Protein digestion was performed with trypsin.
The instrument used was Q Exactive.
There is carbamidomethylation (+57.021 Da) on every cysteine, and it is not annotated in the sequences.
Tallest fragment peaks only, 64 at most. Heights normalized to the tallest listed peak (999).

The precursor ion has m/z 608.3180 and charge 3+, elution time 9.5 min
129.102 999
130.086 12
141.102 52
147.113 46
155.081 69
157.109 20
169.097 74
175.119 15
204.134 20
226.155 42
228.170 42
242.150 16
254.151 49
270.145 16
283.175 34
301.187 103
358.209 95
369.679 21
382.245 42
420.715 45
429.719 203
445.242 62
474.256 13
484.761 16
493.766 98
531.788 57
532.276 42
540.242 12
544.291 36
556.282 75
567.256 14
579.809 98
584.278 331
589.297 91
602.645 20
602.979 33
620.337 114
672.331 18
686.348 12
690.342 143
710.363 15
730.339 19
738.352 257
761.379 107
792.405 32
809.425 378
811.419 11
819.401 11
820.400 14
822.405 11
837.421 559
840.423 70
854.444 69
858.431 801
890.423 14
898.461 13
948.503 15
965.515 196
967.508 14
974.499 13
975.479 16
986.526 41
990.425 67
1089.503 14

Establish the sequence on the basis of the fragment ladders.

The precursor, m/z 608.3180 with charge state 3+, has neutral mass 1821.932 Da.

y series, reading in from the C-terminus, initial value water plus a proton (19.018):
y1 147.113: +128.095 = K
y2 204.134: +57.021 = G
y3 301.187: +97.053 = P
y4 358.209: +57.022 = G
y5 445.242: +87.033 = S
y6 532.276: +87.034 = S
y7 589.297: +57.021 = G
y8 690.342: +101.045 = T
y9 761.379: +71.037 = A
y10 858.431: +97.052 = P
y11 986.526: +128.095 = K
Last y ion to MH+: 836.41 = a gap (residues unknown)

b series, N-terminal residue first, counted from a proton (1.007):
b(n) 584.278: +583.271 = a gap (residues unknown)
b(n) 738.352: +154.074 = a gap that fits G + P (order open)
b(n) 837.421: +99.069 = V
b(n) 965.515: +128.094 = K

The steps fix [gap 583.271][gap 154.074]VKPATGSSGPGK, where a mass stands for residues that they leave open.

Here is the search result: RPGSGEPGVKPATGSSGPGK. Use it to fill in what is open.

- RPGSGE: calculated 583.271, observed 583.271
- PG: calculated 154.074, observed 154.074
Peptide mass: 1821.933 Da (calculated).

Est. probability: 0.99
Annotation: y1 147.113 | y2 204.134 | y3 301.187 | y4 358.209 | y5 445.242 | y6 532.276 | y7 589.297 | y8 690.342 | y9 761.379 | y10 858.431 | y10 2+ 429.719 | y11 986.526 | y11 2+ 493.766 | y14 2+ 620.337 | b6 584.278 | b8 738.352 | b8 2+ 369.679 | b9 837.421 | b10 965.515 | b11 2+ 531.788 | y1-H2O 129.102 | y1-NH3 130.086 | y3-H2O 283.175 | y8-H2O 672.331 | y10-H2O 840.423 | y10-H2O 2+ 420.715 | y11-H2O 2+ 484.761 | b6-NH3 567.256 | b9-NH3 820.400 | b10-H2O 2+ 474.256 | a6 556.282 | a9 809.425 | p-NH3 3+ 602.645 | internal PA-CO 141.102 | internal PG 155.081 | internal PA 169.097 | internal KP 226.155 | internal VK 228.170 | internal PGV 254.151 | internal PAT 270.145 | internal PGVK 382.245 | p-NH3 3+ M+1 602.979